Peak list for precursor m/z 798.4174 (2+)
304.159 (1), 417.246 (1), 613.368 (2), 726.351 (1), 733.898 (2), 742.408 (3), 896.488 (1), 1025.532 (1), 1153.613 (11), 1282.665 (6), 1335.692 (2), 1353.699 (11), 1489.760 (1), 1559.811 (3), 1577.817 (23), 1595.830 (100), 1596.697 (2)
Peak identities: 726.351 -> y5, 613.368 -> b4, 742.408 -> b5 +E, 1595.830 -> prec
Best match: K[+86.0368]RLEEQLM[+15.9949]QYR, probability 0.40
Precursor neutral mass: 1594.820 Da

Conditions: Sample organism: Mus musculus. Conditions of this sample: material: kidney. The digest was prepared with trypsin. Instrument used: timsTOF Pro. These are deconvoluted peaks, so an ion of higher charge, the precursor included, can appear at its 1+ m/z.